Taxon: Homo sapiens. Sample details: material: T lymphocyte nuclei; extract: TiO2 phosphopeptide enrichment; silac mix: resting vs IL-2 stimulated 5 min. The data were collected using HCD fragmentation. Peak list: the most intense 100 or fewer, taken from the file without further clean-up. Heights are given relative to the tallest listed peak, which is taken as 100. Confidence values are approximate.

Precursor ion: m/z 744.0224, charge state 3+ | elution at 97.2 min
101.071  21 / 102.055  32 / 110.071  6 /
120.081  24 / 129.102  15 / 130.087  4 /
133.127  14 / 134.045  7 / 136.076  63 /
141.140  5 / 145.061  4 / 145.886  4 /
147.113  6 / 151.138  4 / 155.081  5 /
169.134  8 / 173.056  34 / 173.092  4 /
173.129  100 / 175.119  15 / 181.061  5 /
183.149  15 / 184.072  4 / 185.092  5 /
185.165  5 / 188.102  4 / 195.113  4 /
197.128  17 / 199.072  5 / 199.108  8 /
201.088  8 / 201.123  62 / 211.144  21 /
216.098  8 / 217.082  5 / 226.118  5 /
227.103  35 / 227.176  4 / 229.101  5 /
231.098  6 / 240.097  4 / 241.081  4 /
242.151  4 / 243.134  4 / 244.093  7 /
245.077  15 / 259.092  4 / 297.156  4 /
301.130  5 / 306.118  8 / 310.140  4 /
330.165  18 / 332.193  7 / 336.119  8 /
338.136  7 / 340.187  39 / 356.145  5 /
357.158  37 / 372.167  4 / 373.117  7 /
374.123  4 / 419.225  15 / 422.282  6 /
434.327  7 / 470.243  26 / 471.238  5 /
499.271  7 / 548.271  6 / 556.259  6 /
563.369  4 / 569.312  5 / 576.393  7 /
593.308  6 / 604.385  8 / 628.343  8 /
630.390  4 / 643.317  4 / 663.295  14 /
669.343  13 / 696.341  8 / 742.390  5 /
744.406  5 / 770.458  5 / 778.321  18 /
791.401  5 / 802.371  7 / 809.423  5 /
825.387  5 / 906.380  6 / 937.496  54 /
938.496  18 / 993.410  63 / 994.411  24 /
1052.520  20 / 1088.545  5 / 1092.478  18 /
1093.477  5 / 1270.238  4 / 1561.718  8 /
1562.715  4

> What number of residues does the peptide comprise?
Residue count: 20.

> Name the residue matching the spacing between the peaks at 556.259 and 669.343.
The residue mass of leucine or isoleucine (L/I) is 113.084, which matches the gap of 113.084.

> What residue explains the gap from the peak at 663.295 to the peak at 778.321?
The gap comes to 115.026. The residue that fits is aspartate (D), residue mass 115.027.

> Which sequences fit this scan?
SIEPELPMQLVSQDDESGQK
Estimated confidence: 99%
Next best: -

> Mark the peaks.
[(147.113, "y1"), (332.193, "y3"), (419.225, "y4"), (548.271, "y5"), (663.295, "y6"), (778.321, "y7"), (906.380, "y8"), (993.410, "y9"), (1092.478, "y10"), (1561.718, "y14"), (201.123, "b2"), (330.165, "b3"), (556.259, "b5"), (669.343, "b6"), (129.102, "y1-H2O"), (130.087, "y1-NH3"), (173.129, "a2"), (338.136, "internal EPE-H2O"), (340.187, "internal IEP"), (356.145, "internal EPE"), (357.158, "internal PMQ"), (470.243, "internal LPMQ"), (569.312, "internal PMQLV"), (696.341, "internal PELPMQ"), (101.071, "imm(Q)"), (102.055, "imm(E)"), (994.411, "y9 isotope"), (1093.477, "y10 isotope"), (1562.715, "y14 isotope")]

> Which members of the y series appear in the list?
y1, y3, y4, y5, y6, y7, y8, y9, y10 and y14.